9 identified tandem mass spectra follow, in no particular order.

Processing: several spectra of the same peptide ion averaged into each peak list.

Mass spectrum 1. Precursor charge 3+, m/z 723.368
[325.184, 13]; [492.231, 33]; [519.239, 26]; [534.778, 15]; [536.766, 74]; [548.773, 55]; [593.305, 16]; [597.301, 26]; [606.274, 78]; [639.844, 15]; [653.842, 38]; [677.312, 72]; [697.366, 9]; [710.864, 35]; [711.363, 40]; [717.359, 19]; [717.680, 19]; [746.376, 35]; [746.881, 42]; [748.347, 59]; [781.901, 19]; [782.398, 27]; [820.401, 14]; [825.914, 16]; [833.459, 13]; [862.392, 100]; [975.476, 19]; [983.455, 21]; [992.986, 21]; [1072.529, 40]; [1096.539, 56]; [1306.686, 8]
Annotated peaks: 519.239 [y5+] | 606.274 [y6+] | 677.312 [y7+] | 748.347 [y8+] | 862.392 [y9+] | 975.476 [y10+] | 1072.529 [y11+] | 536.766 [y11++] | 593.305 [y12++] | 820.401 [b7+] | 983.455 [b8+] | 492.231 [b8++] | 1096.539 [b9+] | 548.773 [b9++] | 597.301 [b10++] | 1306.686 [b11+] | 653.842 [b11++] | 710.864 [b12++] | 746.376 [b13++] | 781.901 [b14++] | 717.359 [p-H2O+++] | 717.680 [p-NH3+++] | 325.184 [internal-PIN] | 711.363 [b12++ M+1] | 746.881 [b13++ M+1] | 782.398 [b14++ M+1]
Likeliest peptide: SPFLTHHYLPINAASSAADR (prob. 0.90)

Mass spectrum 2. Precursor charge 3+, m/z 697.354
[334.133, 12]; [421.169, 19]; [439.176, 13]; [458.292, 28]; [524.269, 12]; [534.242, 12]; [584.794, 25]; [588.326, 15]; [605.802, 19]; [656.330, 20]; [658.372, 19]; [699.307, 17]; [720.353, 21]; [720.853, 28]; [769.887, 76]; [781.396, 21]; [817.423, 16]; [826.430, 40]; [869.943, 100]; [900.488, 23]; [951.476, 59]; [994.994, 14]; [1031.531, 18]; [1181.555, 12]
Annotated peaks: 458.292 [y4+] | 658.372 [y6+] | 900.488 [y8+] | 1031.531 [y9+] | 584.794 [y10++] | 720.353 [y13++] | 769.887 [y14++] | 826.430 [y15++] | 869.943 [y16++] | 951.476 [y17++] | 994.994 [y18++] | 439.176 [b4+] | 817.423 [y15-H2O++] | 334.133 [b3-H2O+] | 421.169 [b4-H2O+] | 720.853 [y13++ M+1]
Likeliest peptide: TSYSIVEAAHMELAEPTIK (prob. 0.99)

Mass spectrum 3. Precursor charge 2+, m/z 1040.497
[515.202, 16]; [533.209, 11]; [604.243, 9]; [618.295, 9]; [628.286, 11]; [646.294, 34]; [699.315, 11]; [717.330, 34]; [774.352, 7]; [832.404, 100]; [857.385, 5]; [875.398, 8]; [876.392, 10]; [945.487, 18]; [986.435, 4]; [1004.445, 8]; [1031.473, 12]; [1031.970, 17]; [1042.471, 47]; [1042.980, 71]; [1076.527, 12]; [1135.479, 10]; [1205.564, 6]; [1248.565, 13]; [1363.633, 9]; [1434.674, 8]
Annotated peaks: 832.404 [y8+] | 945.487 [y9+] | 1076.527 [y10+] | 1205.564 [y11+] | 1363.633 [y13+] | 1434.674 [y14+] | 533.209 [b6+] | 646.294 [b7+] | 717.330 [b8+] | 774.352 [b9+] | 875.398 [b10+] | 1004.445 [b11+] | 1135.479 [b12+] | 1248.565 [b13+] | 515.202 [b6-H2O+] | 628.286 [b7-H2O+] | 699.315 [b8-H2O+] | 857.385 [b10-H2O+] | 986.435 [b11-H2O+] | 618.295 [a7+] | 1031.473 [p-H2O++] | 1031.970 [p-NH3++]
Likeliest peptide: TGDTSAIAGTEMLPSTSNQAK (prob. 0.90)

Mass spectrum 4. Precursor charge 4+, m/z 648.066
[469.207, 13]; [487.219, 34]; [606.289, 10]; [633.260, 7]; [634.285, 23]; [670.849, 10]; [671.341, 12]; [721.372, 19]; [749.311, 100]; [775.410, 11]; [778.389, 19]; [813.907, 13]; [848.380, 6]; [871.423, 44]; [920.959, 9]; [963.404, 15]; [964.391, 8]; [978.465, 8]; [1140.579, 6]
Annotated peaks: 775.410 [y7+] | 1140.579 [y10+] | 670.849 [y12++] | 721.372 [y13++] | 778.389 [y14++] | 813.907 [y15++] | 871.423 [y16++] | 920.959 [y17++] | 978.465 [y18++] | 487.219 [b5+] | 634.285 [b6+] | 749.311 [b7+] | 848.380 [b8+] | 963.404 [b9+] | 469.207 [b5-H2O+] | 606.289 [a6+] | 671.341 [y12++ M+1] | 964.391 [b9+ M+1]
Likeliest peptide: RGDGTFDVDANTSIDHLSEELGIK (prob. 0.90)

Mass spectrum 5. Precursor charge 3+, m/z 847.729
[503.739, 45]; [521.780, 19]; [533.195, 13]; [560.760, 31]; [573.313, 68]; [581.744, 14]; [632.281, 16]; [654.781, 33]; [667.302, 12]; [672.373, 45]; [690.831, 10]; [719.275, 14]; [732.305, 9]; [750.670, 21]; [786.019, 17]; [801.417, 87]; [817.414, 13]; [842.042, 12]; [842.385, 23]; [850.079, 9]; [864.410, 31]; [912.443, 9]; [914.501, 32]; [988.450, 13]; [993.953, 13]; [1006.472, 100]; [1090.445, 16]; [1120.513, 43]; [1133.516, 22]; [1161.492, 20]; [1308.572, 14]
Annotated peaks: 667.302 [y5+] | 1006.472 [y8+] | 503.739 [y8++] | 1120.513 [y9+] | 560.760 [y9++] | 690.831 [y11++] | 1133.516 [y20++] | 533.195 [b5+] | 719.275 [b6+] | 1090.445 [b11+] | 1161.492 [b12+] | 1308.572 [b13+] | 988.450 [y8-H2O+] | 842.042 [p-NH3+++] | 842.385 [p-NH3+++ M+1]
Likeliest peptide: SSTPC(+57.02)WGTGGVAFLNPEINYNEK (prob. 0.90)

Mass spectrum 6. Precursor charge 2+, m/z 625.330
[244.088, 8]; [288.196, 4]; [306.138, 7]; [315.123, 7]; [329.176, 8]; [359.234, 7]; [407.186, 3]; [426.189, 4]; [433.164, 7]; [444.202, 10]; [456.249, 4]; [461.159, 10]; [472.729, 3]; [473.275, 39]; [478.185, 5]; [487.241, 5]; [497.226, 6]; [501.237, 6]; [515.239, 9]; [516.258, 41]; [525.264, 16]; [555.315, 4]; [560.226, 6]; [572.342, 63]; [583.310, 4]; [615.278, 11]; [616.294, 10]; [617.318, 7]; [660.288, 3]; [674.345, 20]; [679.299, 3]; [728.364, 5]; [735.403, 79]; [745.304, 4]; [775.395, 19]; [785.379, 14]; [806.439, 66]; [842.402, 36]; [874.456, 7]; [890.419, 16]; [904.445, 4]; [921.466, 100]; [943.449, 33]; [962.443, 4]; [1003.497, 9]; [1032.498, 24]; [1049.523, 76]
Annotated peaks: 288.196 [y2+] | 359.234 [y3+] | 473.275 [y4+] | 572.342 [y5+] | 735.403 [y6+] | 806.439 [y7+] | 921.466 [y8+] | 1049.523 [y9+] | 525.264 [y9++] | 329.176 [b3+] | 444.202 [b4+] | 515.239 [b5+] | 962.443 [b9+] | 456.249 [y4-NH3+] | 555.315 [y5-NH3+] | 904.445 [y8-NH3+] | 1032.498 [y9-NH3+] | 516.258 [y9-H2O++] | 426.189 [b4-H2O+] | 497.226 [b5-H2O+] | 660.288 [b6-H2O+] | 487.241 [a5+] | 244.088 [internal-QD] | 315.123 [internal-QDA] | 478.185 [internal-QDAY]
Likeliest peptide: SIQDAYVNAIR (prob. 0.99)

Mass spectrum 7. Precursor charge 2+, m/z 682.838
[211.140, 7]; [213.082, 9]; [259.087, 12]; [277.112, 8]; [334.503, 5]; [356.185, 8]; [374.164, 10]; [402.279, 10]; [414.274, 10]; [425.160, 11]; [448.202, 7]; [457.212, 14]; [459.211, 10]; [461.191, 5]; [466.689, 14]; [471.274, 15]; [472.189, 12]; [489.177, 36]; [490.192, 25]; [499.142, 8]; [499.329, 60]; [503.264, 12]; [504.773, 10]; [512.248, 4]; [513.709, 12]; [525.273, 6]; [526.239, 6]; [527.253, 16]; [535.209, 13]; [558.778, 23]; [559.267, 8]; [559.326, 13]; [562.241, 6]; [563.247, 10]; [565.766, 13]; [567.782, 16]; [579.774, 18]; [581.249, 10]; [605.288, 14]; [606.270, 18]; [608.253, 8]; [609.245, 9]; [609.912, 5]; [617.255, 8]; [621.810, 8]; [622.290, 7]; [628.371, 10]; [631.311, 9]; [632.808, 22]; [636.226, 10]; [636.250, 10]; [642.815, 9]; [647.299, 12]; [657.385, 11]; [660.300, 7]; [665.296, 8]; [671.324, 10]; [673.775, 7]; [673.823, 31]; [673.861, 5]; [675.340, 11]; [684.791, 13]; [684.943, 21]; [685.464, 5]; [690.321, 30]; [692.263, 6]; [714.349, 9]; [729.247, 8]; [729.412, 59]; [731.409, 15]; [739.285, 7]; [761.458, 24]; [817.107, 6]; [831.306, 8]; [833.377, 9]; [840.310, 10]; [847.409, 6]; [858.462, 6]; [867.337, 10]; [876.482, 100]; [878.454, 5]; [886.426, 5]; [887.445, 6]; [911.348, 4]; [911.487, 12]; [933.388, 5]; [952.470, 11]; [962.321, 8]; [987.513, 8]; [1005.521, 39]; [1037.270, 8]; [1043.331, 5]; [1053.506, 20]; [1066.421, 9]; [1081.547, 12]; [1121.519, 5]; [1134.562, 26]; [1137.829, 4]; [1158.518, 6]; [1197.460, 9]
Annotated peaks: 402.279 [y3+] | 499.329 [y4+] | 628.371 [y5+] | 729.412 [y6+] | 876.482 [y7+] | 1005.521 [y8+] | 503.264 [y8++] | 1134.562 [y9+] | 567.782 [y9++] | 489.177 [b4+] | 636.250 [b5+] | 858.462 [y7-H2O+] | 987.513 [y8-H2O+] | 558.778 [y9-H2O++] | 559.267 [y9-NH3++] | 213.082 [b2-H2O+] | 608.253 [a5+] | 673.823 [p-H2O++]
Likeliest peptide: TEEEFTEPVKR (prob. 0.99)

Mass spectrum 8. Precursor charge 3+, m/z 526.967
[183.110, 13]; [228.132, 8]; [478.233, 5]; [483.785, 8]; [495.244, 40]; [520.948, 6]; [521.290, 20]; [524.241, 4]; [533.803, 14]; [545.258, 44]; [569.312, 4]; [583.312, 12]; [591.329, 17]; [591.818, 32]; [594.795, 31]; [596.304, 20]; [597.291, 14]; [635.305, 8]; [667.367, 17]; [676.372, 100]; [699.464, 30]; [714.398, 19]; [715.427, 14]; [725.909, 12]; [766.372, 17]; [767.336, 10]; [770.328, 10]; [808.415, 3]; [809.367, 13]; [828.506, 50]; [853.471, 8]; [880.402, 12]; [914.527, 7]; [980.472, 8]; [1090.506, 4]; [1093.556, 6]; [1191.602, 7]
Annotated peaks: 699.464 [y6+] | 828.506 [y7+] | 533.803 [y9++] | 591.329 [y10++] | 676.372 [y12++] | 725.909 [y13++] | 228.132 [b2+] | 880.402 [b8+] | 667.367 [y12-H2O++] | 495.244 [b5-H2O+] | 596.304 [b6-H2O+] | 597.291 [b6-NH3+] | 1090.506 [b10-NH3+] | 545.258 [b10-H2O++] | 594.795 [b11-H2O++] | 520.948 [p-H2O+++] | 521.290 [p-NH3+++]
Likeliest peptide: QVGIDTHELNVILK (prob. 0.90)

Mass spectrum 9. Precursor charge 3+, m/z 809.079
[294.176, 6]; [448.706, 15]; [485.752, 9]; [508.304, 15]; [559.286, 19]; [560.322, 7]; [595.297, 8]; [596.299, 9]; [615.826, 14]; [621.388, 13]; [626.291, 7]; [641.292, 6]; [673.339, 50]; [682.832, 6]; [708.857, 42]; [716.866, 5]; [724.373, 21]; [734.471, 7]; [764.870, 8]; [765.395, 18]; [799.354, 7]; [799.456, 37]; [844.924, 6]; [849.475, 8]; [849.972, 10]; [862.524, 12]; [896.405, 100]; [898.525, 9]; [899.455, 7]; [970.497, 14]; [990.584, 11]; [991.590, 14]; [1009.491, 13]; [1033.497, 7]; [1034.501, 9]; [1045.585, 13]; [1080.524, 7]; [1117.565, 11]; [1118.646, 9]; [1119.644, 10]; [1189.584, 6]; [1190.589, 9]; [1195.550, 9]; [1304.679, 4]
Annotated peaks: 641.292 [y5+] | 799.354 [y7+] | 896.405 [y8+] | 448.706 [y8++] | 1009.491 [y9+] | 1080.524 [y10+] | 1195.550 [y11+] | 899.455 [b7+] | 970.497 [b8+] | 485.752 [b8++] | 1117.565 [b9+] | 559.286 [b9++] | 615.826 [b10++] | 673.339 [b11++] | 708.857 [b12++] | 765.395 [b13++]
Likeliest peptide: RPLQFEQAFLDALPSAAMYEK (prob. 0.90)

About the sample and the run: The sample analysed here came from Zea mays. The fragments were produced by CID.